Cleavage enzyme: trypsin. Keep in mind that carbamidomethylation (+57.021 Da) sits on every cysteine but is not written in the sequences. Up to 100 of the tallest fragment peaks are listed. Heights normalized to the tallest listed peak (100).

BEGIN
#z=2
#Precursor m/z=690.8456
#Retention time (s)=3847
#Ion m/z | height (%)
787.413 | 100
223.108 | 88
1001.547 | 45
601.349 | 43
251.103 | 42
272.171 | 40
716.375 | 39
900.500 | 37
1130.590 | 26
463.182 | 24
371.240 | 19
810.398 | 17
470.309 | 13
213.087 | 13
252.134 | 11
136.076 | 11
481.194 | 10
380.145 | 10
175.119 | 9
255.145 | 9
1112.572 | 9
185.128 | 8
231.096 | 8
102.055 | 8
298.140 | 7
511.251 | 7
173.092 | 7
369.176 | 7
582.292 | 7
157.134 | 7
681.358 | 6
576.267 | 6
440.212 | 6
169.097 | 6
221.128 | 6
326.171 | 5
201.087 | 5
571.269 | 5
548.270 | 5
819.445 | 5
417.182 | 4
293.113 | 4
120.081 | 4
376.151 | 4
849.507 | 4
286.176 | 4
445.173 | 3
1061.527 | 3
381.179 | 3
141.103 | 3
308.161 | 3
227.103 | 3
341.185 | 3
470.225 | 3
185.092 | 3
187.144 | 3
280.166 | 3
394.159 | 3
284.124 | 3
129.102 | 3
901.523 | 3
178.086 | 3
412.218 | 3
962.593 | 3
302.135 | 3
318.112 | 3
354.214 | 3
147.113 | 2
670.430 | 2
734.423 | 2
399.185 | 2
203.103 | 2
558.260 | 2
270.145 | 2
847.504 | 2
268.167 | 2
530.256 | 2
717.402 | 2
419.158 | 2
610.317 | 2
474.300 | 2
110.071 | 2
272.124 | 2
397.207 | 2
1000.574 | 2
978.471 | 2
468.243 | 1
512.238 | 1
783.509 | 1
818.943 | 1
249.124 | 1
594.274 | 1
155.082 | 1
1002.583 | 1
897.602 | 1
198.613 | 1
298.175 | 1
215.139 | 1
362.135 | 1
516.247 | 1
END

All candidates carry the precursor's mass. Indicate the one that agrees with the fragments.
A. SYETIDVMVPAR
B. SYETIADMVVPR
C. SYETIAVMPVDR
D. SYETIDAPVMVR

B: SYETIADMVVPR. b and y ions with a match: 9 for A, 14 for B, 10 for C and 10 for D.

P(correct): 99%
Labelled peaks: 175.119 y1, 272.171 y2, 371.240 y3, 470.309 y4, 601.349 y5, 716.375 y6, 787.413 y7, 900.500 y8, 1001.547 y9, 1130.590 y10, 251.103 b2, 380.145 b3, 481.194 b4, 594.274 b5, 255.145 y2-NH3, 354.214 y3-NH3, 1112.572 y10-H2O, 362.135 b3-H2O, 463.182 b4-H2O, 576.267 b5-H2O, 223.108 a2, 157.134 internal IA-CO, 185.128 internal IA, 187.144 internal TI-CO, 203.103 internal ET-CO, 213.087 internal ET-H2O, 215.139 internal TI, 231.096 internal ET, 268.167 internal TIA-H2O, 286.176 internal TIA, 293.113 internal YE, 318.112 internal ADM, 376.151 internal YET-H2O, 394.159 internal YET, 417.182 internal ADMV, 102.055 Imm-E, 136.076 Imm-Y
Probably co-isolated: AEAM[Oxidation]LIM[Oxidation]ISVIR (2+), giving 201.087 b2, 272.124 b3, 419.158 b4, 474.300 y4, 734.423 y6, 847.504 y7